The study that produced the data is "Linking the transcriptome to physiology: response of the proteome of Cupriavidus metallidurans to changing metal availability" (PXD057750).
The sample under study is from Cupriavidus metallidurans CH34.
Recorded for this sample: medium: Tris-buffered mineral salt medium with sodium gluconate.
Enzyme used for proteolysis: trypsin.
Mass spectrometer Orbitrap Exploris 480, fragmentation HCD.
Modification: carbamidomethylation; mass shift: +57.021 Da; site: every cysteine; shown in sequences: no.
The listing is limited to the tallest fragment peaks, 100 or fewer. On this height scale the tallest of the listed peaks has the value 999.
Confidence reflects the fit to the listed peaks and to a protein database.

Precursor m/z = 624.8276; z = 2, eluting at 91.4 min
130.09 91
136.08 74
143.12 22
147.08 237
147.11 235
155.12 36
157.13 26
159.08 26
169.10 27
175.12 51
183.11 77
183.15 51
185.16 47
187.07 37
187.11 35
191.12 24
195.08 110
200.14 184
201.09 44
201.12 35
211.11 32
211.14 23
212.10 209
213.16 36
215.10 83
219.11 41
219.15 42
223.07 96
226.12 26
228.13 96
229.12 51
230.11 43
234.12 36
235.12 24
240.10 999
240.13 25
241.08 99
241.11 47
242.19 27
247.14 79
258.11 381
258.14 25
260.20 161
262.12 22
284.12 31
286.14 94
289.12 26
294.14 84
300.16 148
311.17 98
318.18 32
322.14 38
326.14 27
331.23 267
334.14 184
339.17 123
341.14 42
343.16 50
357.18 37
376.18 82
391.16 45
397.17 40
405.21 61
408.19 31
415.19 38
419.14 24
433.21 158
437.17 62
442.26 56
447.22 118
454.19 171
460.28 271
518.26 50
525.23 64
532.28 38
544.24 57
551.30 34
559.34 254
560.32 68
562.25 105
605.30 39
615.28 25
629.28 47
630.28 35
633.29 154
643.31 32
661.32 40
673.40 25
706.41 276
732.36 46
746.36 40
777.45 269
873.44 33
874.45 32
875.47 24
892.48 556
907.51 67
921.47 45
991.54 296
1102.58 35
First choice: EQVDAFVEALK, probability 99%
Mods: none; Calculated mass: 1247.6398 Da; Share of listed intensity explained: 68%; Bond coverage: 9 of 10; Neutral mass: 1247.641 Da
Labelled peaks:
- 130.09: y1-NH3
- 147.11: y1
- 159.08: int(DA-CO)
- 187.07: int(DA)
- 187.11: int(VD-CO)
- 191.12: int(AF-CO)
- 200.14: int(QV-CO)
- 201.09: int(EA)
- 201.12: int(VE-CO)
- 211.11: int(VE-H2O)
- 215.10: int(VD)
- 219.11: int(AF)
- 219.15: int(FV-CO)
- 228.13: int(QV)
- 229.12: int(VE)
- 230.11: a2
- 240.10: b2-H2O
- 241.08: b2-NH3
- 242.19: y2-H2O
- 247.14: int(FV)
- 258.11: b2
- 260.20: y2
- 286.14: int(VDA)
- 300.16: int(VEA)
- 318.18: int(AFV)
- 331.23: y3
- 334.14: int(DAF)
- 339.17: b3-H2O
- 343.16: int(QVD)
- 357.18: b3
- 376.18: int(FVE)
- 433.21: int(VDAF)
- 442.26: y4-H2O
- 447.22: int(AFVE)
- 454.19: b4-H2O
- 460.28: y4
- 525.23: b5-H2O
- 551.30: y10-H2O++
- 559.34: y5
- 706.41: y6
- 777.45: y7
- 892.48: y8
- 991.54: y9
- 1102.58: y10-NH3